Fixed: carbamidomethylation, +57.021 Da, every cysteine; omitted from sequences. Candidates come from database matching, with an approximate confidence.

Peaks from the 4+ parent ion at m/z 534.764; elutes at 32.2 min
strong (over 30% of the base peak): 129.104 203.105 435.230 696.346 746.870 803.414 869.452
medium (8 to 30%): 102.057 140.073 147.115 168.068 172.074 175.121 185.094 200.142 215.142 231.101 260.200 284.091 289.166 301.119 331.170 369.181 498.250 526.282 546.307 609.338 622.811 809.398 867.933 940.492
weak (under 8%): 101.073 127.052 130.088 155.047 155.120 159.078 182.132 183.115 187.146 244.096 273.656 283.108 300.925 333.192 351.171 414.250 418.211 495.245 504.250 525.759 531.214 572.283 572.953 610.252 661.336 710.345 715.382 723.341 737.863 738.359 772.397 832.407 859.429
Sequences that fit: {"TEGNEITFTRPNDDKENR": 0.99}
Theoretical neutral mass: 2134.9879 Da | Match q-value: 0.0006 | Protein: Large ribosomal subunit protein uL6 (rplF, A0AAW9K4H2) | Residues: 45-62 | Species: Carnobacterium maltaromaticum | Precursor neutral mass: 2135.027 Da
Fragment matches: {"imm(E)": 102.057, "y1": 175.121, "a2": 203.105, "b2": 231.101, "y4++": 273.656, "int. EGN-H2O": 283.108, "y2": 289.166, "int. EGN": 301.119, "y5++": 331.170, "y3": 418.211, "y12+++": 498.250, "b5": 531.214, "y4": 546.307, "y9++": 572.283, "y10++": 622.811, "y5": 661.336, "y11++": 696.346, "y12-H2O++": 737.863, "y12-NH3++": 738.359, "y12++": 746.870, "y13++": 803.414, "y14-NH3++": 859.429, "y14++": 867.933}

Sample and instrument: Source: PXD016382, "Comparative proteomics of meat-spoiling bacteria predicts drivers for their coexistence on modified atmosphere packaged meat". Conditions of this sample: material: bacterial cells; medium: meat simulation medium; time: exponential growth phase. Enzyme: trypsin. Acquired on Q Exactive HF-X with HCD.